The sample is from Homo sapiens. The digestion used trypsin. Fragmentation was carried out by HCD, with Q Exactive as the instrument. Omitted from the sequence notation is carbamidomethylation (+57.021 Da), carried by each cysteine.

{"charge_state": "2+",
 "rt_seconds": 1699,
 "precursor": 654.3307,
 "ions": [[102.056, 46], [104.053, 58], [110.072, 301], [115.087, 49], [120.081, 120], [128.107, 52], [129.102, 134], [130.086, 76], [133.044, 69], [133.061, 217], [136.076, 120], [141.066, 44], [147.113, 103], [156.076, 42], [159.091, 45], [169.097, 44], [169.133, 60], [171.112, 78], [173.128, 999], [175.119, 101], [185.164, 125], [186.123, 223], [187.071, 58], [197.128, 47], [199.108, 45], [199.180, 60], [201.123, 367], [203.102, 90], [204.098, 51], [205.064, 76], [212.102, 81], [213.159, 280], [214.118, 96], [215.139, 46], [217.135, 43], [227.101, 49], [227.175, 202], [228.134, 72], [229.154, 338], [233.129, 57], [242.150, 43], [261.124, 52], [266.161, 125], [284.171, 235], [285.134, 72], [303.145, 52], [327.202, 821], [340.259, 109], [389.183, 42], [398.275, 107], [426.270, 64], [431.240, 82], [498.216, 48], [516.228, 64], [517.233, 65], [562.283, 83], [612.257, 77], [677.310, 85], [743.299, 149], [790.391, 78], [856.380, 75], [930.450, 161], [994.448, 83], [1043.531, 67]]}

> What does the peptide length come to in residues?
Its length is 11 residues.

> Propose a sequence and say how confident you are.
SIIGM(ox)IDMFHK, probability 0.99

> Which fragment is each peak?
y1+ = 147.113; y2+ = 284.171; y3+ = 431.240; y4+ = 562.283; y5+ = 677.310; y6+ = 790.391; y8+ = 994.448; b2+ = 201.123; y1-H2O+ = 129.102; y1-NH3+ = 130.086; y2-H2O+ = 266.161; y8-CH4SO+ = 930.450; y9-CH4SO+ = 1043.531; a2+ = 173.128; immonium M = 104.053; immonium H = 110.072; immonium F = 120.081
Looks chimeric with: TPEYYPNAGLIMNYCR (3+), giving y1+ = 175.119; b2+ = 199.108; y3+ = 498.216; y4+ = 612.257; y5+ = 743.299; y6+ = 856.380